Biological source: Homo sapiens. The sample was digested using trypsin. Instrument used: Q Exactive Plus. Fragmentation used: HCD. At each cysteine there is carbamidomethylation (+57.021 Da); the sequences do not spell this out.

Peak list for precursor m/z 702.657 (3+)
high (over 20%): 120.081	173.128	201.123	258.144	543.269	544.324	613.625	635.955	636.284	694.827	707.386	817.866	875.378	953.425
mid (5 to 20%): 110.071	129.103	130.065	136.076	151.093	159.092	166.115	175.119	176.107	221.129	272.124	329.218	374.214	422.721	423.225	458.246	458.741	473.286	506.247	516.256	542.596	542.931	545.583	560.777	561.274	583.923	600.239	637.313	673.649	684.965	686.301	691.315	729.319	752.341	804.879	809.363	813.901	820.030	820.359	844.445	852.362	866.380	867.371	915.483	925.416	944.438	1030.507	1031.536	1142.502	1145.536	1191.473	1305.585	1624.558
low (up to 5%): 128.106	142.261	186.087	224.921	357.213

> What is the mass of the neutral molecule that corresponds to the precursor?
With 1.00728 as the proton mass, (m/z − 1.00728) × 3 = 2104.949 Da.

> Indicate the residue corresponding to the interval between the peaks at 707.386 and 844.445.
A difference of 137.059 is observed; it matches histidine (H), residue mass 137.059.

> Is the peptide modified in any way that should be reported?
No reportable modification.

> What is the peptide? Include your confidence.
SLGVDMDDKDDAHYAVQAR (prob. 99%)

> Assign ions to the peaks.
immonium H at 110.071, immonium Y at 136.076, a2 at 173.128, y1 at 175.119, b2 at 201.123, b3 at 258.144, internal GVD at 272.124, a4 at 329.218, b4 at 357.213, y3 at 374.214, y7++ at 422.721, y8++ at 458.246, y4 at 473.286, y5 at 544.324, y17+++ at 635.955, y17+++ M+1 at 636.284, y11++ at 637.313, y18+++ at 673.649, y12++ at 694.827, y6 at 707.386, y13++ at 752.341, y14-NH3++ at 809.363, y14++ at 817.866, y7 at 844.445, y15-H2O++ at 866.380, y15++ at 875.378, y8 at 915.483, y17++ at 953.425, y9 at 1030.507, y10 at 1145.536, b11 at 1191.473